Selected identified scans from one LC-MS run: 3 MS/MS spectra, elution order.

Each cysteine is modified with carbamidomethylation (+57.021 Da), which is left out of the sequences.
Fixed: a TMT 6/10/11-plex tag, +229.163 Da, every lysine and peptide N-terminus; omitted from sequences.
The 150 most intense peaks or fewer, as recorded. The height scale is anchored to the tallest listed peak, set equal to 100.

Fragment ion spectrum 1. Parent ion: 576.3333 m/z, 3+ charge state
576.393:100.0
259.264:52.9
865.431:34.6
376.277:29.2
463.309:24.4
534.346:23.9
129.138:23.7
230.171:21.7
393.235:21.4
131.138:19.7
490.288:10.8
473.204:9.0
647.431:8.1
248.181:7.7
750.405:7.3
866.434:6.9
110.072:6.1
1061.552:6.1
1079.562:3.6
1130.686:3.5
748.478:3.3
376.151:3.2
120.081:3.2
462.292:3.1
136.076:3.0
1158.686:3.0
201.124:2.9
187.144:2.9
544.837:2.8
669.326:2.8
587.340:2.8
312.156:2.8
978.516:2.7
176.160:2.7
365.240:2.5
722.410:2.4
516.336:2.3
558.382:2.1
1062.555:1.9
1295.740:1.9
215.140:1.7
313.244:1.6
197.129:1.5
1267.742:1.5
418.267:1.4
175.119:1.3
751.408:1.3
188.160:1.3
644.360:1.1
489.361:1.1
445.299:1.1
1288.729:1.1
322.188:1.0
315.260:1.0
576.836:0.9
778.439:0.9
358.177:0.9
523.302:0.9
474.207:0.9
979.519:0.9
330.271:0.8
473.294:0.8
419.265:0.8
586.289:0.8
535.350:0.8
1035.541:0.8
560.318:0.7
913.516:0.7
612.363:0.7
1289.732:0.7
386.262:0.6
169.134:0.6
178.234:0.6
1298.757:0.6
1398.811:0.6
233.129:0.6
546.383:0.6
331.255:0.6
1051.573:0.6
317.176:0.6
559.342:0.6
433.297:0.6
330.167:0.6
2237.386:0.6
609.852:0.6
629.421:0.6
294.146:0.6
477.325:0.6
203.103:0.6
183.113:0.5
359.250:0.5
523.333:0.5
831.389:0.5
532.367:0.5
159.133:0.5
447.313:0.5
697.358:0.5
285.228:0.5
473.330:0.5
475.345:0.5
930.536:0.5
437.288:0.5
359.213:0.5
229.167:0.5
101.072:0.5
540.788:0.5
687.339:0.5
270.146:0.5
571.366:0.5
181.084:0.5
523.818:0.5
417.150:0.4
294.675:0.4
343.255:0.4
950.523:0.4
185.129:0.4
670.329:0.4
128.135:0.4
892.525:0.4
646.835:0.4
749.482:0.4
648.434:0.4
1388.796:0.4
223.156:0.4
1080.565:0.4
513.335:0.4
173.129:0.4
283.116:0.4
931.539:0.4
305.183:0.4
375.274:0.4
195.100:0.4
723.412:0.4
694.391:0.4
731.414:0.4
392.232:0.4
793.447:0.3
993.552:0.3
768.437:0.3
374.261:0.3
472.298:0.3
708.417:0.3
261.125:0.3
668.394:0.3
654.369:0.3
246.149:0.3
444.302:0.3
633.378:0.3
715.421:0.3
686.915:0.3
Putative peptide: YPPYDLTLASK as its M+1 isotope [very strong, 99%]
Modifications: only the fixed ones; Intensity explained: 56%; Source protein: N-acetyl-alpha-D-glucosaminyl L-malate synthase (bshA, P42982); Neutral mass: 1725.978 Da (M+1 peak)
Ions assigned:
128.14 → tag reporter
129.14 → tag reporter
131.14 → tag reporter
136.08 → imm Y
185.13 → internal LA
187.14 → internal LT-CO
197.13 → internal LT-H2O
215.14 → internal LT
223.16 → y2-H2O^2
230.17 → whole tag
233.13 → internal PY-CO
261.13 → internal PY
312.16 → internal DLT-H2O
330.17 → internal DLT
358.18 → internal PPY
359.25 → y1-NH3
365.24 → a1
376.15 → internal PYD
376.28 → y1
393.24 → b1
445.30 → y2-H2O
462.29 → a2
463.31 → y2
473.20 → internal PPYD
474.21 → internal PPYD+i
490.29 → b2
516.34 → y3-H2O
534.35 → y3
535.35 → y3+i
559.34 → a3
586.29 → internal PPYDL
587.34 → b3
609.85 → y9-H2O^2
629.42 → y4-H2O
647.43 → y4
648.43 → y4+i
687.34 → internal PPYDLT
722.41 → a4
723.41 → a4+i
748.48 → y5
749.48 → y5+i
750.41 → b4
751.41 → b4+i
865.43 → b5
866.43 → b5+i
950.52 → a6
978.52 → b6
979.52 → b6+i
1051.57 → a7
1061.55 → b7-H2O
1062.56 → b7-H2O+i
1079.56 → b7
1080.57 → b7+i

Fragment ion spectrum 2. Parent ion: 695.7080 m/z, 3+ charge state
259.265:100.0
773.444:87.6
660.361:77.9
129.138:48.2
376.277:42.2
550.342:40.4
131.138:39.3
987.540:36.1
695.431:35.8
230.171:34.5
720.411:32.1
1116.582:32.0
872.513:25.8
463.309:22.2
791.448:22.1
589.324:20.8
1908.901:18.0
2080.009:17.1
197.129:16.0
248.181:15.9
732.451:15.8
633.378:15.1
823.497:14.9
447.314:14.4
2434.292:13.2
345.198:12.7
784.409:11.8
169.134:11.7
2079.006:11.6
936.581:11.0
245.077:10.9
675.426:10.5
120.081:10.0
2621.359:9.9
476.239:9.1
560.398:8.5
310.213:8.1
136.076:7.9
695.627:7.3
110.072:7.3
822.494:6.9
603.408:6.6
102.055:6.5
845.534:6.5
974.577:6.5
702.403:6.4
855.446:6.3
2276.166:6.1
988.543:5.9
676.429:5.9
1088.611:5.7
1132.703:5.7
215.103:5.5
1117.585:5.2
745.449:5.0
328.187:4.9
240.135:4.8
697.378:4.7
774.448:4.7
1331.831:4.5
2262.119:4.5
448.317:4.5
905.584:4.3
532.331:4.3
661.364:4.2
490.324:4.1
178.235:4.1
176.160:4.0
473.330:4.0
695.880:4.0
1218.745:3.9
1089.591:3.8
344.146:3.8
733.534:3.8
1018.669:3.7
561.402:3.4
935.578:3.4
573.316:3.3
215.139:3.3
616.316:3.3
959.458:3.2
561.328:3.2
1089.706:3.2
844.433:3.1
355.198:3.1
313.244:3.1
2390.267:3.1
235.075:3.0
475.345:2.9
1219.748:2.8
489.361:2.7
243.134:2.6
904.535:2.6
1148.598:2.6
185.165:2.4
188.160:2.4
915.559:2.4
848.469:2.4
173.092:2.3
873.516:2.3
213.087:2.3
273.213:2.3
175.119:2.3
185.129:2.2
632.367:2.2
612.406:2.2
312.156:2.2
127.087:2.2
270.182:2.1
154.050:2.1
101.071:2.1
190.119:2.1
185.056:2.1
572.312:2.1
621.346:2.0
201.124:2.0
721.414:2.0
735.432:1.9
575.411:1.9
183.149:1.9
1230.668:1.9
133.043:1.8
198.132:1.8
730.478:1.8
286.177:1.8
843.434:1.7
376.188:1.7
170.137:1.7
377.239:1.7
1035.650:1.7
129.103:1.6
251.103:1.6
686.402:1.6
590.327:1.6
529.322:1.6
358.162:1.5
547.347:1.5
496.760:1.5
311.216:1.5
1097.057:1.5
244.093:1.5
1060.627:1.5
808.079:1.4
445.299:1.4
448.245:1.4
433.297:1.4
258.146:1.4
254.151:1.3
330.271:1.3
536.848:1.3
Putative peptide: DMLALVDELASM[+15.9949]SSK as its M+1 isotope [very strong, 99%]
Modifications: oxidation on M12; Intensity explained: 54%; Source protein: NADH dehydrogenase (ahpF, P42974); Neutral mass: 2084.102 Da (M+1 peak)
Ions assigned:
102.06 → imm E
129.14 → tag reporter
131.14 → tag reporter
185.13 → internal LA
215.10 → internal VD
215.14 → internal EL-CO
230.17 → whole tag
235.08 → internal SM[+15.9949]
243.13 → internal EL
245.08 → internal DE
328.19 → internal LVD
344.15 → internal VDE
345.20 → b1
358.16 → internal DEL
376.28 → y1
445.30 → y2-H2O
448.25 → a2
463.31 → y2
476.24 → b2
532.33 → y3-H2O
550.34 → y3
561.33 → a3
589.32 → b3
590.33 → b3+i
632.37 → a4
633.38 → y4-CH4SO
660.36 → b4
661.36 → b4+i
697.38 → y4
720.41 → y5-CH4SO
721.41 → y5-CH4SO+i
745.45 → a5
773.44 → b5
774.45 → b5+i
784.41 → y5
791.45 → y6-CH4SO
855.45 → y6
872.51 → b6
873.52 → b6+i
904.54 → y7-CH4SO
987.54 → b7
988.54 → b7+i
1116.58 → b8
1117.59 → b8+i
1148.60 → y9-CH4SO

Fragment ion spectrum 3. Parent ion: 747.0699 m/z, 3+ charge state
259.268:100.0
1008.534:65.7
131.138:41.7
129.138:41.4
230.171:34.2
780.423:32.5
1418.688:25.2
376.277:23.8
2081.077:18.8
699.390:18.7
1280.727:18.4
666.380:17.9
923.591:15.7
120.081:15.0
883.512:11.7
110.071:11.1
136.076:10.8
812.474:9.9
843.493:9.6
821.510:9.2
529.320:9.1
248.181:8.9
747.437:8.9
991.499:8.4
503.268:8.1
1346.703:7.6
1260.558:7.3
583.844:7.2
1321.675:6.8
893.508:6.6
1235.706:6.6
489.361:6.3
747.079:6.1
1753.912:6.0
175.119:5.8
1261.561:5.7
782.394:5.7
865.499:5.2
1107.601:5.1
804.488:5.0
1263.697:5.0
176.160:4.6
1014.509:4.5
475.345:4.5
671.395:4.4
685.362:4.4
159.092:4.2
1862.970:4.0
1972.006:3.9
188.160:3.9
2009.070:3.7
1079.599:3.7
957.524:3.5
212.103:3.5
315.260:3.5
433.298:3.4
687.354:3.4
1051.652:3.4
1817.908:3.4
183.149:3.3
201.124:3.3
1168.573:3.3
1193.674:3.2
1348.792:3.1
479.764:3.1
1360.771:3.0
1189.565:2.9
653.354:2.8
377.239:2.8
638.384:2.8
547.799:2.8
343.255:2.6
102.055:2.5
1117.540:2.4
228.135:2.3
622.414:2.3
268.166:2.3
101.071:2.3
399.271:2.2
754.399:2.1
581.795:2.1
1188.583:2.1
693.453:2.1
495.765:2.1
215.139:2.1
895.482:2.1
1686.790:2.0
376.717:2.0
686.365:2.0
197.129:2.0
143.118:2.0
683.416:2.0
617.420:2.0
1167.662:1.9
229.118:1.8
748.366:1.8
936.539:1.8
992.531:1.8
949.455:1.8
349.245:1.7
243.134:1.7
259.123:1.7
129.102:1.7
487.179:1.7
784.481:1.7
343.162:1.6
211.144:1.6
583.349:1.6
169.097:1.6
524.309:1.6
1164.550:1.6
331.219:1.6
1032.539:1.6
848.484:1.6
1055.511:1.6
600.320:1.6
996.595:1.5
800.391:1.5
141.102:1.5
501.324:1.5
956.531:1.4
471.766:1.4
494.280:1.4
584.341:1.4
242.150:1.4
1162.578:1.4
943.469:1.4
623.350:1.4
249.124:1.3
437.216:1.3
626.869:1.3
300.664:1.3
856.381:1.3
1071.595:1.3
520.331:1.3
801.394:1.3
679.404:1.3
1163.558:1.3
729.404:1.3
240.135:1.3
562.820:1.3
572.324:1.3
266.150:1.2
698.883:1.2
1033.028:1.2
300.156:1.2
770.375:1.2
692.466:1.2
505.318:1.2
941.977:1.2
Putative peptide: FFEEICLLDQAFVK plus a sodium ion in place of a proton (+21.982 Da), site not determined [strong, 90%]
Source protein: Elongation factor Ts (tsf, P80700); Neutral mass: 2238.188 Da
Ions assigned:
101.07 → imm Q
102.06 → imm E
120.08 → imm F
129.14 → tag reporter
131.14 → tag reporter
230.17 → whole tag
349.25 → a1
376.28 → y1
377.24 → b1
475.35 → y2
479.76 → y6^2
524.31 → b2
583.84 → y8-H2O^2
584.34 → y8-H2O^2+i
622.41 → y3
653.35 → b3
693.45 → y4
729.40 → y10^2
754.40 → a4
782.39 → b4
804.49 → y5-NH3
821.51 → y5
895.48 → b5
1055.51 → b6
1071.60 → y7
1167.66 → y8-NH3
1418.69 → b9
1862.97 → y13

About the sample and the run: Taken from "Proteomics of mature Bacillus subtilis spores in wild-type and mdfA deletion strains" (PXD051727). Taxonomy: Bacillus subtilis PY79. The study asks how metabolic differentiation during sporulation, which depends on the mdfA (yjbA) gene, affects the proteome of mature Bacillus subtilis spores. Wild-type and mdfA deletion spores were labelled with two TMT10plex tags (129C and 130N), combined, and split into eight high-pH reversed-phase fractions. Sample conditions: strain: PY79; material: mature spores; extract: high pH reversed-phase peptide fraction; fraction: 5. Peptides were produced with trypsin as the protease. The mass spectrometer used for acquisition was Orbitrap Fusion.